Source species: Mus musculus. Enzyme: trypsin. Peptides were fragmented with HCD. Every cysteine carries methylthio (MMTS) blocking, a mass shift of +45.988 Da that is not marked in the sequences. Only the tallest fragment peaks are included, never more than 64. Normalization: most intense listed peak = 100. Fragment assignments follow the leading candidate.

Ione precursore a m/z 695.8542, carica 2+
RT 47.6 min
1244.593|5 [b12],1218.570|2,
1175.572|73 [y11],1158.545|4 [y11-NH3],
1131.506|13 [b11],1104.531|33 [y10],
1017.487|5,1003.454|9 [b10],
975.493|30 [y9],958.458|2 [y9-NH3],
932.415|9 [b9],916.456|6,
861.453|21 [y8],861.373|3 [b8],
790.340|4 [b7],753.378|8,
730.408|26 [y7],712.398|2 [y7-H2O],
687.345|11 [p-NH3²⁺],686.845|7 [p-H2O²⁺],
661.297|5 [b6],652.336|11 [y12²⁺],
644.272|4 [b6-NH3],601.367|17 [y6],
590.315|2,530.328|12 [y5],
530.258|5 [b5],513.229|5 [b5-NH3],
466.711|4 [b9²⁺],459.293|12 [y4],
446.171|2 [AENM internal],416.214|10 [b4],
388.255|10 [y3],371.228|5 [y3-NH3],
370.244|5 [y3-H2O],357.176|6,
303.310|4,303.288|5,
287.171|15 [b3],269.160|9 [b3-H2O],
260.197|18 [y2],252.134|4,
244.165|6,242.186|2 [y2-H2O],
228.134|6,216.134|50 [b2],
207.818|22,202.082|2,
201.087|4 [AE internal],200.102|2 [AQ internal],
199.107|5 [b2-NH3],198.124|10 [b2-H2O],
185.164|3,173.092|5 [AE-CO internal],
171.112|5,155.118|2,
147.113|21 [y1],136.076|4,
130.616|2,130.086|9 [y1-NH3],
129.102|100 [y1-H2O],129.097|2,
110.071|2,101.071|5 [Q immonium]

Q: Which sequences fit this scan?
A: SKAENMEAAAQLK
Confidence: secure, 99%
Next best: none in contention

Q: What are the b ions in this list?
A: b2, b3, b4, b5, b6, b7, b8, b9, b10, b11 and b12.